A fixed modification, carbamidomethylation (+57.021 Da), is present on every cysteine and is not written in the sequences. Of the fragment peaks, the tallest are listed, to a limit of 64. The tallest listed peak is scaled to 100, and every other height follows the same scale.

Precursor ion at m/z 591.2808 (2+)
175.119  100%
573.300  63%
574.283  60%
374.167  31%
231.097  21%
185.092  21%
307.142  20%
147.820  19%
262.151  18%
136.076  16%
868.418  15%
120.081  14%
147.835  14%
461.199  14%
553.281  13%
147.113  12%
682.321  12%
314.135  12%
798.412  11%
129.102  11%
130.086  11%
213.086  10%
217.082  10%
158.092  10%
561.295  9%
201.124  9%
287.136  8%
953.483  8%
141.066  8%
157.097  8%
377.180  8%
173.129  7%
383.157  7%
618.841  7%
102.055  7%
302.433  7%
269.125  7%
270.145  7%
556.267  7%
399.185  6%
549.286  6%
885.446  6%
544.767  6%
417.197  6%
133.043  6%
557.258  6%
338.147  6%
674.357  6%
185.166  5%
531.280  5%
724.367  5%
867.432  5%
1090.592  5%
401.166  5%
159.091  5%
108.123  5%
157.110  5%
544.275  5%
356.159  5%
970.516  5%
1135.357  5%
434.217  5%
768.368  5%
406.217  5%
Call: [Delta:H(2)C(2)]-TGESVEFVCK
Assignment confidence: 0.85
Monoisotopic mass: 1180.5434 Da | Share of listed intensity explained: 23% | Cleavages seen: 8 of 9 | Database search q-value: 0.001 | Taxon: Homo sapiens | Precursor neutral mass: 1180.547 Da
Fragment annotation:
175.119  100% (n/a)
573.300  63% (n/a)
574.283  60% (n/a)
374.167  31% (n/a)
231.097  21% (n/a)
185.092  21% (b2)
307.142  20% (y2)
147.820  19% (n/a)
262.151  18% (n/a)
136.076  16% (n/a)
868.418  15% (y7)
120.081  14% (imm F)
147.835  14% (n/a)
461.199  14% (n/a)
553.281  13% (y4)
147.113  12% (y1)
682.321  12% (y5)
314.135  12% (b3)
798.412  11% (n/a)
129.102  11% (y1-H2O)
130.086  11% (y1-NH3)
213.086  10% (n/a)
217.082  10% (n/a)
158.092  10% (n/a)
561.295  9% (n/a)
201.124  9% (n/a)
287.136  8% (n/a)
953.483  8% (n/a)
141.066  8% (n/a)
157.097  8% (a2)
377.180  8% (n/a)
173.129  7% (n/a)
383.157  7% (b4-H2O)
618.841  7% (n/a)
102.055  7% (imm E)
302.433  7% (n/a)
269.125  7% (n/a)
270.145  7% (n/a)
556.267  7% (n/a)
399.185  6% (n/a)
549.286  6% (n/a)
885.446  6% (n/a)
544.767  6% (n/a)
417.197  6% (n/a)
133.043  6% (imm C(cam))
557.258  6% (n/a)
338.147  6% (n/a)
674.357  6% (n/a)
185.166  5% (n/a)
531.280  5% (n/a)
724.367  5% (n/a)
867.432  5% (n/a)
1090.592  5% (n/a)
401.166  5% (b4)
159.091  5% (n/a)
108.123  5% (n/a)
157.110  5% (n/a)
544.275  5% (n/a)
356.159  5% (n/a)
970.516  5% (n/a)
1135.357  5% (n/a)
434.217  5% (n/a)
768.368  5% (n/a)
406.217  5% (y3)

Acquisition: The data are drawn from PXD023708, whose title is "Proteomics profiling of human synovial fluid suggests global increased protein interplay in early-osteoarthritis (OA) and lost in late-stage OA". The sample was obtained from Homo sapiens. Experimental condition: material: synovial fluid; clinical group: knee osteoarthritis. Proteins were subjected to digestion with trypsin. Mass spectrometer: Q Exactive HF-X. Fragmentation method: HCD.